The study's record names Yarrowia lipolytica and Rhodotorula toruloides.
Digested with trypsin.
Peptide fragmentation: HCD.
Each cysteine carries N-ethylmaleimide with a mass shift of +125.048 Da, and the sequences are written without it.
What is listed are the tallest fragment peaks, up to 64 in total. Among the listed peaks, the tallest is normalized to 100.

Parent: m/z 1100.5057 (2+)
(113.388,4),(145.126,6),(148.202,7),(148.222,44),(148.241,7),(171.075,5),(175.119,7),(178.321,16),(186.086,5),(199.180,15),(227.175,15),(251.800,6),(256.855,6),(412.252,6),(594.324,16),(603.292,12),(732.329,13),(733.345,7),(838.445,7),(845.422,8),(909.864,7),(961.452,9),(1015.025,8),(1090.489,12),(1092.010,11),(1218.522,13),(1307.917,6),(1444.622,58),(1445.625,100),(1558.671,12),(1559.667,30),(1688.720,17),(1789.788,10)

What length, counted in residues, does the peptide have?
It has 18 residues.

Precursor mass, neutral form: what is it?
From (m/z − 1.00728) × 2 we get 2198.997 Da.

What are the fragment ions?
y1 at 175.119, a2 at 199.180, b2 at 227.175, b4 at 412.252, y4 at 603.292, y5 at 732.329, y6 at 845.422, prec-NH3²⁺ at 1092.010, y9 at 1218.522, y11 at 1444.622, y11+i at 1445.625, y12 at 1558.671

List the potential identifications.
LLANTENPEEEDIESLCR
Match confidence: almost certain

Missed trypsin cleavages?
It has none.

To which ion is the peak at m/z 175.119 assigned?
The m/z 175.119 peak is y1, meaning the last residue (R), charge 1+.